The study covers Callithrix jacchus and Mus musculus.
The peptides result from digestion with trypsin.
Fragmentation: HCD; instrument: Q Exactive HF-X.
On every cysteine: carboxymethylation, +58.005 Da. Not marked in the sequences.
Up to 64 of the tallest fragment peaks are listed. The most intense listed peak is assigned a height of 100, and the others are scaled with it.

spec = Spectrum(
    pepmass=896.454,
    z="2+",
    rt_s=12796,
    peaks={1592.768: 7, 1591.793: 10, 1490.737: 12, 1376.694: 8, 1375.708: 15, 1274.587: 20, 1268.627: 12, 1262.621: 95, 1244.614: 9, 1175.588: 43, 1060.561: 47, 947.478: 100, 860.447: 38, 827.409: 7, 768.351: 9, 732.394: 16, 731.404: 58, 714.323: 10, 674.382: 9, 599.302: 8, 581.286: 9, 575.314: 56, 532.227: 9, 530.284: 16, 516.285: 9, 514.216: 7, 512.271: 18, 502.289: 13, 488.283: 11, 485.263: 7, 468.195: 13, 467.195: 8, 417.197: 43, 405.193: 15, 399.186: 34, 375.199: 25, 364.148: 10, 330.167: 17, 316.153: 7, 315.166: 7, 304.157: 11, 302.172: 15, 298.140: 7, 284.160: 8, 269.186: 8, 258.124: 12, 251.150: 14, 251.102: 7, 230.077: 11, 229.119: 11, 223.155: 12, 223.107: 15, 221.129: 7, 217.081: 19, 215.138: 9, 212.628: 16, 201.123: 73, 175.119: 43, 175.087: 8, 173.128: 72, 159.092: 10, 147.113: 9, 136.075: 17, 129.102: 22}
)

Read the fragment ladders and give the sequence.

Given a precursor m/z of 896.454 and a charge of 2+, the neutral mass equals 1790.893 Da.

y-ion series, C-terminus onward, starting at 19.018 (water plus a proton):
y1 175.119: +156.101 = R
y3 375.199: +200.080 = a gap (could be A + E, in either order)
y4 488.283: +113.084 = L/I
y5 575.314: +87.031 = S
y6 674.382: +99.068 = V
y7 731.404: +57.022 = G
y8 860.447: +129.043 = E
y9 947.478: +87.031 = S
y10 1060.561: +113.083 = L/I
y11 1175.588: +115.027 = D
y12 1262.621: +87.033 = S
y13 1375.708: +113.087 = L/I
y14 1490.737: +115.029 = D
y15 1591.793: +101.056 = T
Beyond the last y ion, up to the whole peptide (MH+): 200.11 = a gap (could be L/I + S, or T + V, in either order)

b series (read from the N-terminus; start 1.007, a proton):
b2 201.123: +200.116 = a gap (could be L/I + S, or T + V, in either order)
b3 302.172: +101.049 = T
b4 417.197: +115.025 = D
b5 530.284: +113.087 = L/I

Putting the steps together: <gap 200.116>TDLSDLSEGVSL<gap 200.080>R. This is not a full sequence. L = Leu or Ile.

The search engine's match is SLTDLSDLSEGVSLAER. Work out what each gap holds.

200.116: SL, 200.116 by calculation
200.080: AE, 200.080 by calculation
Whole peptide: calculated 1790.890 Da, measured 1790.893.

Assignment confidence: near certain
Peak annotations:
173.13 → a2
175.12 → y1
201.12 → b2
215.14 → LT internal
217.08 → TD internal
229.12 → DL internal
284.16 → b3-H2O
298.14 → DLS-H2O internal
302.17 → b3
316.15 → DLS internal
330.17 → LTD internal
375.20 → y3
399.19 → b4-H2O
417.20 → b4
488.28 → y4
502.29 → a5
512.27 → b5-H2O
530.28 → b5
575.31 → y5
599.30 → b6-H2O
674.38 → y6
714.32 → b7-H2O
731.40 → y7
827.41 → b8-H2O
860.45 → y8
947.48 → y9
1060.56 → y10
1175.59 → y11
1244.61 → y12-H2O
1262.62 → y12
1375.71 → y13
1490.74 → y14
1591.79 → y15